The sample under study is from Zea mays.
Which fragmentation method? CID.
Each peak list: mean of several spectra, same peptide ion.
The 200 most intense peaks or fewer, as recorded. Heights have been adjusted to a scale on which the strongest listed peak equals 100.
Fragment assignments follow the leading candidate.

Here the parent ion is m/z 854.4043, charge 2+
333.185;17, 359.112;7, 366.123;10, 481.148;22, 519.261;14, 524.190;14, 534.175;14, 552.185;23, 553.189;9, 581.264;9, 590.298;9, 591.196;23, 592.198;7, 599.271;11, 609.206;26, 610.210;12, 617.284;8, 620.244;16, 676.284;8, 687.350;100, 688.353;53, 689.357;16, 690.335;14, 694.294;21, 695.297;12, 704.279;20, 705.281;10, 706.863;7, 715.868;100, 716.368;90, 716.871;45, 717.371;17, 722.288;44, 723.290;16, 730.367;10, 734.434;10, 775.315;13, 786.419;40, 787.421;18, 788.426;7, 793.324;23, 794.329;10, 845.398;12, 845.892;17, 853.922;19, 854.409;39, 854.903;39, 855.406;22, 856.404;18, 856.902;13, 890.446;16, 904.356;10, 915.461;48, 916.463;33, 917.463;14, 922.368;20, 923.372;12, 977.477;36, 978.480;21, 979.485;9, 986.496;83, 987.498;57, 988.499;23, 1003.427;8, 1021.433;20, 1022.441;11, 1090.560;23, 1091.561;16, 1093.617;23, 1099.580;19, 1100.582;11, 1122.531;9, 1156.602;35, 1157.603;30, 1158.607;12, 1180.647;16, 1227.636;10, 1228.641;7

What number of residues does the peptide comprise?
Its length is 15 residues.

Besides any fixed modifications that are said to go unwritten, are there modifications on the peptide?
None to report.

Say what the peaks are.
mz,ion
333.185,y2 +WK
519.261,y3 +W
590.298,y4 +A
687.350,y5 +P
786.419,y6 +V
915.461,y7 +E
986.496,y8 +A
1099.580,y9 +L
1156.602,y10 +G
1227.636,y11 +A
366.123,b3 +SYD
481.148,b4 +D
552.185,b5 +A
609.206,b6 +G
722.288,b7 +L
793.324,b8 +A
922.368,b9 +E
1021.433,b10 +V
534.175,b5-H2O
591.196,b6-H2O
704.279,b7-H2O
775.315,b8-H2O
904.356,b9-H2O
1003.427,b10-H2O
524.190,a5
694.294,a7
845.398,precursor-H2O++
359.112,internal DDAG
553.189,b5 iso1
592.198,b6-H2O iso1
610.210,b6 iso1
688.353,y5 iso1
689.357,y5 iso2
695.297,a7 iso1
705.281,b7-H2O iso1
723.290,b7 iso1
787.421,y6 iso1
788.426,y6 iso2
794.329,b8 iso1
845.892,precursor-H2O++ iso1
916.463,y7 iso1
917.463,y7 iso2
923.372,b9 iso1
987.498,y8 iso1
988.499,y8 iso2
1022.441,b10 iso1
1100.582,y9 iso1
1157.603,y10 iso1
1158.607,y10 iso2
1228.641,y11 iso1

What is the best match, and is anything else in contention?
SYDDAGLAEVPAWWK 0.99

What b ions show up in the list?
b3, b4, b5, b6, b7, b8, b9 and b10.

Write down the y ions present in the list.
y2, y3, y4, y5, y6, y7, y8, y9, y10 and y11.

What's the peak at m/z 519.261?
That's y3 at m/z 519.261, in other words the last 3 residues (WWK), charge 1+.